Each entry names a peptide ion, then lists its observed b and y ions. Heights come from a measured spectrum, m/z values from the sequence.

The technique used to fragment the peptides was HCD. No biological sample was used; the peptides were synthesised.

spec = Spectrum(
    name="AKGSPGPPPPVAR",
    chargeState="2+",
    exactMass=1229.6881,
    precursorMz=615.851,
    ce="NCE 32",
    peaks={175.119: (5, "y1"), 200.139: (11, "b2"), 246.156: (1, "y2"), 257.161: (2, "b3"), 318.695: (2, "y6 2+"), 344.193: (21, "b4"), 346.690: (1, "b8 2+"), 367.221: (25, "y7 2+"), 395.732: (2, "y8 2+"), 441.246: (2, "b5"), 442.277: (2, "y4"), 444.259: (23, "y9 2+"), 487.775: (3, "y10 2+"), 498.267: (4, "b6"), 516.285: (1, "y11 2+"), 539.330: (7, "y5"), 580.333: (10, "y12 2+"), 595.320: (1, "b7"), 636.383: (15, "y6"), 692.373: (1, "b8"), 733.436: (25, "y7"), 789.425: (1, "b9"), 790.457: (19, "y8"), 887.510: (100, "y9"), 974.542: (7, "y10"), 985.547: (1, "b11"), 1031.563: (35, "y11"), 1056.584: (1, "b12")}
)

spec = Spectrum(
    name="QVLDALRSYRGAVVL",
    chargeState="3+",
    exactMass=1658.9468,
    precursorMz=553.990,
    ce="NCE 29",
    peaks={132.102: (30, "y1"), 228.134: (7, "b2"), 231.170: (9, "y2"), 341.218: (1, "b3"), 567.343: (3, "y10 2+"), 601.836: (5, "b10 2+"), 602.862: (31, "y11 2+"), 660.375: (37, "y12 2+"), 665.865: (1, "b12 2+"), 715.399: (5, "b13 2+"), 716.917: (100, "y13 2+"), 764.933: (6, "b14 2+"), 766.451: (12, "y14 2+"), 777.462: (1, "y7"), 864.494: (1, "y8")}
)

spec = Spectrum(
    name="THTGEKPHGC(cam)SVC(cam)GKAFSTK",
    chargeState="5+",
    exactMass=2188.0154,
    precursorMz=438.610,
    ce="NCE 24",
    peaks={147.113: (12, "y1"), 239.114: (29, "b2"), 248.160: (6, "y2"), 277.153: (3, "y5 2+"), 296.816: (9, "b8 3+"), 300.153: (6, "y8 3+"), 315.823: (3, "b9 3+"), 335.193: (10, "y3"), 340.162: (5, "b3"), 341.200: (2, "y6 2+"), 369.166: (4, "b10 3+"), 369.711: (11, "y7 2+"), 397.183: (3, "b4"), 398.177: (7, "b11 3+"), 415.530: (4, "y11 3+"), 434.537: (4, "y12 3+"), 444.720: (7, "b8 2+"), 449.726: (100, "y8 2+"), 473.230: (4, "b9 2+"), 480.224: (3, "y13 3+"), 482.261: (13, "y4"), 499.260: (11, "y9 2+"), 512.575: (38, "y14 3+"), 526.226: (7, "b5"), 542.776: (26, "y10 2+"), 546.249: (3, "b15 3+"), 553.298: (17, "y5"), 555.273: (3, "y15 3+"), 569.928: (5, "b16 3+"), 596.762: (38, "b11 2+"), 617.294: (5, "y17 3+"), 618.951: (6, "b17 3+"), 622.792: (4, "y11 2+"), 646.296: (13, "b12 2+"), 651.302: (15, "y12 2+"), 681.393: (2, "y6"), 738.414: (3, "y7"), 754.822: (2, "b14 2+"), 898.445: (4, "y8")}
)

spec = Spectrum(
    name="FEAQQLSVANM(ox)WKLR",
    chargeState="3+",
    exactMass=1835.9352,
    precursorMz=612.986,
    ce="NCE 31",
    peaks={175.119: (25, "y1"), 277.118: (100, "b2"), 288.203: (20, "y2"), 348.155: (19, "b3"), 375.210: (3, "y5 2+"), 416.298: (9, "y3"), 432.231: (8, "y6 2+"), 467.750: (18, "y7 2+"), 476.214: (6, "b4"), 517.284: (14, "y8 2+"), 560.800: (43, "y9 2+"), 602.377: (12, "y4"), 617.342: (37, "y10 2+"), 681.372: (26, "y11 2+"), 717.357: (2, "b6"), 745.401: (12, "y12 2+"), 749.413: (20, "y5"), 780.919: (47, "y13 2+"), 845.441: (9, "y14 2+"), 863.456: (15, "y6"), 934.493: (28, "y7"), 1033.561: (10, "y8"), 1120.593: (24, "y9"), 1233.677: (9, "y10"), 1361.736: (5, "y11")}
)

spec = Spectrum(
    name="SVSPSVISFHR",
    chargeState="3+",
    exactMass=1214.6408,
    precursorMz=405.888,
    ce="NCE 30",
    peaks={156.593: (1, "y2 2+"), 175.119: (27, "y1"), 187.108: (53, "b2"), 230.127: (1, "y3 2+"), 273.643: (3, "y4 2+"), 274.140: (8, "b3"), 312.178: (15, "y2"), 330.185: (7, "y5 2+"), 371.193: (8, "b4"), 379.719: (3, "y6 2+"), 423.235: (8, "y7 2+"), 459.246: (22, "y3"), 471.761: (26, "y8 2+"), 515.277: (12, "y9 2+"), 521.272: (2, "b10 2+"), 546.278: (98, "y4"), 557.293: (1, "b6"), 659.362: (100, "y5"), 758.431: (32, "y6"), 845.463: (69, "y7"), 942.516: (3, "y8")}
)

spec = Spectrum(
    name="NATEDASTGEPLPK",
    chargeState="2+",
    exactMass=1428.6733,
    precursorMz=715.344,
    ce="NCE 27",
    peaks={147.113: (4, "y1"), 186.087: (38, "b2"), 244.166: (83, "y2"), 287.135: (32, "b3"), 357.250: (5, "y3"), 416.178: (11, "b4"), 454.302: (60, "y4"), 531.205: (12, "b5"), 572.280: (2, "y11 2+"), 583.345: (9, "y5"), 602.242: (18, "b6"), 622.804: (14, "y12 2+"), 640.366: (44, "y6"), 658.322: (5, "y13 2+"), 689.274: (6, "b7"), 741.414: (44, "y7"), 790.321: (3, "b8"), 828.446: (91, "y8"), 847.343: (3, "b9"), 899.483: (57, "y9"), 976.385: (10, "b10"), 1014.510: (100, "y10"), 1143.553: (61, "y11"), 1186.522: (12, "b12"), 1244.600: (33, "y12")}
)

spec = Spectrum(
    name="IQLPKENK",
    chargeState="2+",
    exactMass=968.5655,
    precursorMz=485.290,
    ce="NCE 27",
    peaks={147.113: (4, "y1"), 242.150: (100, "b2"), 261.156: (12, "y2"), 308.177: (2, "y5 2+"), 355.234: (17, "b3"), 364.719: (6, "y6 2+"), 390.198: (4, "y3"), 428.748: (20, "y7 2+"), 518.293: (4, "y4"), 615.346: (83, "y5"), 709.424: (6, "b6"), 728.430: (83, "y6"), 823.467: (3, "b7"), 856.489: (9, "y7")}
)

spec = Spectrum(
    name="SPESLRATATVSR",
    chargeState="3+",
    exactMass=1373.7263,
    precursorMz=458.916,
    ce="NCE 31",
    peaks={175.119: (5, "y1"), 185.092: (9, "b2"), 231.637: (1, "y4 2+"), 262.151: (3, "y2"), 314.135: (2, "b3"), 335.680: (1, "b6 2+"), 361.219: (3, "y3"), 371.198: (1, "b7 2+"), 421.722: (1, "b8 2+"), 431.249: (2, "y8 2+"), 462.267: (5, "y4"), 487.791: (6, "y9 2+"), 531.307: (62, "y10 2+"), 533.304: (5, "y5"), 595.828: (100, "y11 2+"), 600.815: (2, "b12 2+"), 634.352: (2, "y6"), 644.354: (22, "y12 2+"), 705.389: (5, "y7"), 842.437: (1, "b8")}
)

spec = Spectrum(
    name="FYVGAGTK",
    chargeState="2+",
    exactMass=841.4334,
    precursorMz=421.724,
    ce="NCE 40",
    peaks={147.113: (47, "y1"), 248.160: (39, "y2"), 305.182: (59, "y3"), 311.139: (12, "b2"), 376.219: (32, "y4"), 433.241: (100, "y5"), 532.309: (71, "y6"), 695.372: (13, "y7")}
)

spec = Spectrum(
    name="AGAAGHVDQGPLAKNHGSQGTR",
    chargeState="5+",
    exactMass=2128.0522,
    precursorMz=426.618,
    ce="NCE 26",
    peaks={129.066: (80, "b2"), 175.119: (13, "y1"), 200.103: (11, "b3"), 333.188: (20, "y3"), 371.683: (8, "y7 2+"), 422.562: (83, "y12 3+"), 441.569: (30, "y13 3+"), 461.247: (42, "y4"), 484.255: (17, "y14 3+"), 492.752: (31, "y9 2+"), 522.597: (19, "y15 3+"), 528.271: (85, "y10 2+"), 548.279: (26, "y5"), 555.620: (28, "y16 3+"), 584.813: (57, "y11 2+"), 601.307: (36, "y17 3+"), 605.300: (40, "y6"), 620.314: (54, "y18 3+"), 633.339: (100, "y12 2+"), 643.993: (81, "y19 3+"), 661.850: (48, "y13 2+"), 742.359: (12, "y7"), 832.927: (14, "y16 2+"), 856.402: (11, "y8")}
)

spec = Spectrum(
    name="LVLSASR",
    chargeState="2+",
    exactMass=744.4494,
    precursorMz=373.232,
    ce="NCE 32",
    peaks={175.119: (13, "y1"), 213.160: (17, "b2"), 262.151: (2, "y2"), 267.156: (1, "y5 2+"), 326.244: (1, "b3"), 333.188: (6, "y3"), 420.220: (37, "y4"), 533.304: (100, "y5"), 632.373: (14, "y6")}
)

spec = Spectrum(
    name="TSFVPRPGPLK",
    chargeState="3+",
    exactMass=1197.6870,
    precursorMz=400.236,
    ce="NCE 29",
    peaks={147.113: (24, "y1"), 189.087: (24, "b2"), 256.166: (2, "y5 2+"), 334.216: (2, "y6 2+"), 336.155: (2, "b3"), 357.250: (2, "y3"), 382.742: (97, "y7 2+"), 432.277: (40, "y8 2+"), 505.811: (31, "y9 2+"), 511.324: (11, "y5"), 549.327: (36, "y10 2+"), 667.425: (3, "y6"), 764.478: (100, "y7"), 863.546: (8, "y8")}
)